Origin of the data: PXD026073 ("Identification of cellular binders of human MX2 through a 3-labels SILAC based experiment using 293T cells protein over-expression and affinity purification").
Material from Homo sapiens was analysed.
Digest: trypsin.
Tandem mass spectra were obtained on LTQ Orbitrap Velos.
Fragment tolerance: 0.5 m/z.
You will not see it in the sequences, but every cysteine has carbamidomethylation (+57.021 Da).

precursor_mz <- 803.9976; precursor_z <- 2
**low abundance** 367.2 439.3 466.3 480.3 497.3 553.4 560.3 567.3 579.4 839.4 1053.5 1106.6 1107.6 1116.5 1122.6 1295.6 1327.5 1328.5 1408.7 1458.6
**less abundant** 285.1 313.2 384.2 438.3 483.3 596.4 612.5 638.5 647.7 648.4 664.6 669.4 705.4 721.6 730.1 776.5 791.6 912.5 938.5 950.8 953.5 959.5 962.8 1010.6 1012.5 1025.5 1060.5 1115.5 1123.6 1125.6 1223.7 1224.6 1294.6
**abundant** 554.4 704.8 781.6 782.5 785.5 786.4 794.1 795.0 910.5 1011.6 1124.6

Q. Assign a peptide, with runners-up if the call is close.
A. VVNAVLTQIDQIK[Label:2H(4)]R[Label:13C(6)] (secure, 99%)

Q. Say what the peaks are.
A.
- 554.4: y4
- 669.4: y5 +D
- 782.5: y6 +I
- 910.5: y7 +Q
- 1011.6: y8 +T
- 1124.6: y9 +L
- 1223.7: y10 +V
- 612.5: y10 2+
- 704.8: y12 2+ +NA
- 384.2: b4
- 483.3: b5 +V
- 596.4: b6 +L
- 938.5: b9 +TQI
- 1053.5: b10 +D
- 1294.6: b12 +QI
- 367.2: b4-NH3
- 466.3: b5-NH3
- 579.4: b6-NH3
- 285.1: a3
- 1025.5: a10
- 313.2: b3 or y2
- 1408.7: y12 or b13-H2O
- 1012.5: y8 M+1
- 1125.6: y9 M+1
- 1224.6: y10 M+1
- 1295.6: b12 M+1

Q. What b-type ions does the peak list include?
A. b4, b5, b6, b9, b10 and b12.

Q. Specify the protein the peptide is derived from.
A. Pachytene checkpoint protein 2 homolog (TRIP13, Q15645), residues 276 to 289.

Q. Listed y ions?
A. y4, y5, y6, y7, y8, y9, y10 and y12.

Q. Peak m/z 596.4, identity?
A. Peak m/z 596.4 -> b6: the first 6 residues (VVNAVL), charge 1+.